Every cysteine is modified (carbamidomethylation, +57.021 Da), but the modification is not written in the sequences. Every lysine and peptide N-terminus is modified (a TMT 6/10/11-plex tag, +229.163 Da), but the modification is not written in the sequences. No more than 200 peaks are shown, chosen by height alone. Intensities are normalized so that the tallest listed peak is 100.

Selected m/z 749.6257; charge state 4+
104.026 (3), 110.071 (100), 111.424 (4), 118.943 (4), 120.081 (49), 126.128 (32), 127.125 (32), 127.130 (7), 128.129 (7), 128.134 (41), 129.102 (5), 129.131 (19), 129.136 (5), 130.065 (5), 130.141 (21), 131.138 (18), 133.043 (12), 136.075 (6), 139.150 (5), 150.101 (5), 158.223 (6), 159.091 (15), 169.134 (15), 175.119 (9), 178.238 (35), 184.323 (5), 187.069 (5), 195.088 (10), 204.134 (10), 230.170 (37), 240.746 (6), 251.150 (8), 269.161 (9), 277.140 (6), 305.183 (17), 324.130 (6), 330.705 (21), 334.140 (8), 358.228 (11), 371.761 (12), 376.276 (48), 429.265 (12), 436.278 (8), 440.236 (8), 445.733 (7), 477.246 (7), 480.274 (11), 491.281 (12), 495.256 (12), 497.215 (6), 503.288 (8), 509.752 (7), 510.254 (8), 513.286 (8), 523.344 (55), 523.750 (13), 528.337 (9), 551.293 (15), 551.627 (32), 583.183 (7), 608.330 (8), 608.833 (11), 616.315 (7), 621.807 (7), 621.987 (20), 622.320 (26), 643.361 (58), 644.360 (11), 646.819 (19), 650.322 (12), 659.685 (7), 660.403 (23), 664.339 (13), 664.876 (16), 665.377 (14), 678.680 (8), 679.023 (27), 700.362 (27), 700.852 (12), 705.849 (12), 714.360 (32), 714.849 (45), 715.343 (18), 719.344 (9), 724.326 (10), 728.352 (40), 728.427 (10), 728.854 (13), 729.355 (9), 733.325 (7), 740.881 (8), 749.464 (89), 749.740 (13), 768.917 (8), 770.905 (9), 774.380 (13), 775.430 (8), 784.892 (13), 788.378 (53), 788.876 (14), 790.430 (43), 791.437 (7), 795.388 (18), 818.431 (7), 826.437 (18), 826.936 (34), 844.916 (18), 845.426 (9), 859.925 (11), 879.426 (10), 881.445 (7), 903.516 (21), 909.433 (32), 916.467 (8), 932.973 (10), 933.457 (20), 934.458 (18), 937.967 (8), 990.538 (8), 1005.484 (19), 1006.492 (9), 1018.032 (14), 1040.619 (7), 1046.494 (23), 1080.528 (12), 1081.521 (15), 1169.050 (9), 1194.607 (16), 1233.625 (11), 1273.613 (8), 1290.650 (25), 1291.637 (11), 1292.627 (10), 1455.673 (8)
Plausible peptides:
1. QAVDFLSNEGHIYSTVDDDHFK: 0.99
Modified residues: only the fixed ones | Mass error: -0.9 ppm | Cleavages seen: 18 of 21 | Species: Felis catus | Residues whose order the peaks leave open: N8-E9, S14-V16
Identified fragments: 110.071 -> H immonium, 643.361 -> b4, 523.344 -> y2, 120.081 -> F immonium, 376.276 -> y1, 790.430 -> b5, 128.134 -> reporter ion, 728.352 -> y10++, 230.170 -> whole tag, 127.125 -> reporter ion, 126.128 -> reporter ion, 714.360 -> b11++, 1290.650 -> b10, 660.403 -> y3, 130.141 -> reporter ion, 903.516 -> b6, 330.705 -> y3++, 1005.484 -> y6, 129.131 -> reporter ion, 646.819 -> y9++, 844.916 -> y12-NH3++, 131.138 -> reporter ion, 728.854 -> y10++ 13C, 784.892 -> y11++, 429.265 -> b2, 705.849 -> b11-NH3++, 358.228 -> b1, 1233.625 -> b9, 644.360 -> b4 13C, 195.088 -> GH internal, 528.337 -> b3, 719.344 -> y10-H2O++, 770.905 -> b12++, 1006.492 -> y6 13C, 729.355 -> y10++ 13C2, 251.150 -> HI internal, 775.430 -> y4, 937.967 -> b15-NH3++, 990.538 -> b7, 127.130 -> reporter ion, 791.437 -> b5 13C, 445.733 -> y5++, 128.129 -> reporter ion, 324.130 -> EGH internal, 136.075 -> Y immonium, 129.136 -> reporter ion

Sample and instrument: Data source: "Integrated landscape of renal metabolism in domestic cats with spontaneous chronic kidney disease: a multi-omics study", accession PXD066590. This sample is of Felis catus origin. Recorded for this sample: material: kidney medulla. The peptides result from digestion with trypsin. Instrument for these spectra: Orbitrap Fusion Lumos.